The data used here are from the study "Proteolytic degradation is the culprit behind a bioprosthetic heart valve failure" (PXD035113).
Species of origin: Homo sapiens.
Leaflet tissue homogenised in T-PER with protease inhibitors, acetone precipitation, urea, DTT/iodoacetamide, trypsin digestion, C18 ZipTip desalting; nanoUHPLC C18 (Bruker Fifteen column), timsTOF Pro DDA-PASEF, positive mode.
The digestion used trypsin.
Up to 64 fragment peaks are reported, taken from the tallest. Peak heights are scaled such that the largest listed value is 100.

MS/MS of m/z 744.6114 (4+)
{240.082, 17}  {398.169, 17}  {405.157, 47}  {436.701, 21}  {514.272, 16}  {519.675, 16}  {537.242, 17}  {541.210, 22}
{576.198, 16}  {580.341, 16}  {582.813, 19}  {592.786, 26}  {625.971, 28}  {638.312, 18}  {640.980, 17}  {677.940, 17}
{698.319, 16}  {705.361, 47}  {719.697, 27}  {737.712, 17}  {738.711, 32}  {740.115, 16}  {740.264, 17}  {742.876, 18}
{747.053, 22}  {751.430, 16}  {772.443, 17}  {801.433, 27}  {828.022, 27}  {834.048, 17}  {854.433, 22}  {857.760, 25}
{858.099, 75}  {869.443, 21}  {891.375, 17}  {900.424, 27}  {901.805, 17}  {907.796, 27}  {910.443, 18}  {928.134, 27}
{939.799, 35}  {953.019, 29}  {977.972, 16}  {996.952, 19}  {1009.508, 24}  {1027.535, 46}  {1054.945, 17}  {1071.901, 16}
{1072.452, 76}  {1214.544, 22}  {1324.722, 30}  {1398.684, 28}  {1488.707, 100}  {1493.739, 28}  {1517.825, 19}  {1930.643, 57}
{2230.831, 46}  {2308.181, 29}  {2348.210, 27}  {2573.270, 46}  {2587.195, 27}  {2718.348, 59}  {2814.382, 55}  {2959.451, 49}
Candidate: C(+57.02)PFPSRPDN(+0.98)GFVNYPAKPTLYYKDK [0.40]
Labelled peaks: b2-H2O+ at 240.082, b3+ at 405.157, y8++ at 514.272, parent-H2O++++ at 740.115, y22+++ at 857.760, y8+ at 1027.535, b9+ at 1072.452, y23+ at 2718.348